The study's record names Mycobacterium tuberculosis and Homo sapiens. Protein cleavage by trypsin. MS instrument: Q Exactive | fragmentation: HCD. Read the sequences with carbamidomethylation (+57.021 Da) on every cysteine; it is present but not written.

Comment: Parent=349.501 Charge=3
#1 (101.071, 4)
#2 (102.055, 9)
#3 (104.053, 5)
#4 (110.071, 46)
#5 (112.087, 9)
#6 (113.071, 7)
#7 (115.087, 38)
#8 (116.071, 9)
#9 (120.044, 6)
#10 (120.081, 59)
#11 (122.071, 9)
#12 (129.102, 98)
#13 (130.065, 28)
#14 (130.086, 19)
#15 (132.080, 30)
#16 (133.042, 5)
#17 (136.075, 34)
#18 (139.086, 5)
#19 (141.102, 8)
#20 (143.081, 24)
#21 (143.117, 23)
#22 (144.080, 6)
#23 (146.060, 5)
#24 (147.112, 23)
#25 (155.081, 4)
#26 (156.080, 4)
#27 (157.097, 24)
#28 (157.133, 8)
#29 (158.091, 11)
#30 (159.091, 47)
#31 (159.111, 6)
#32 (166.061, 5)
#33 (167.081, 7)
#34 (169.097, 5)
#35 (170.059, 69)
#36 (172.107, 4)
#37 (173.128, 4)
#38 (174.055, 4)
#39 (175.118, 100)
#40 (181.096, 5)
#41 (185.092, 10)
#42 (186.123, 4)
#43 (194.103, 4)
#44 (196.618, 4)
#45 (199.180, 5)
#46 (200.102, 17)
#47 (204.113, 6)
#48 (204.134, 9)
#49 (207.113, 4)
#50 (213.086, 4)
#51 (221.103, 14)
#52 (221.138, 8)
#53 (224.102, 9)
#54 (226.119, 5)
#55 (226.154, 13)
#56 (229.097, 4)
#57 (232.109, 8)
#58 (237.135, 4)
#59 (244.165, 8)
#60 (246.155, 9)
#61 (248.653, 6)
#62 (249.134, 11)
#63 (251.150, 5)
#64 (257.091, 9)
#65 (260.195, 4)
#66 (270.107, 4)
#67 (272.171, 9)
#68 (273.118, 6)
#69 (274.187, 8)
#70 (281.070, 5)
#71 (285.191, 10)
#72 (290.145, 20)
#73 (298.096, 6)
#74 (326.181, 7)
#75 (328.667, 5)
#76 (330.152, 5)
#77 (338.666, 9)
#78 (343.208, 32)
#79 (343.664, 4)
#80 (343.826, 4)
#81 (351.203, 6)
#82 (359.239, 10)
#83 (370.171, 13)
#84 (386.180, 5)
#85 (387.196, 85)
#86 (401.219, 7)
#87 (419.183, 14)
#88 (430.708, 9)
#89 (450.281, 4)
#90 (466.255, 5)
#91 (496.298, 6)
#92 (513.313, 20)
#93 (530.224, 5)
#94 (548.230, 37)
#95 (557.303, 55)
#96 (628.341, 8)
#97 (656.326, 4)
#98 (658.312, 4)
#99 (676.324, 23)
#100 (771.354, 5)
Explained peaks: 175.118 y(1), 290.145 y(2), 419.183 y(3), 548.230 y(4), 676.324 y(5), 338.666 y(5)++, 387.196 y(6)++, 430.708 y(7)++, 158.091 y(1)-NH3, 273.118 y(2)-NH3, 530.224 y(4)-H2O, 658.312 y(5)-H2O, 330.152 y(5)-NH3++, 370.171 b(6)-H2O++, 343.826 prec-NH3+++, 102.055 immonium E, 112.087 immonium R-NH3, 159.091 immonium W
Best match: WSPKEEDR
Match probability: 99%
Modifications: none | Calculated monoisotopic mass: 1045.4829 Da | Share of listed intensity explained: 28% | Species: Homo sapiens | Neutral mass: 1045.481 Da | Peptide ends: one end was not made by the enzyme | Residues the ladder does not order: none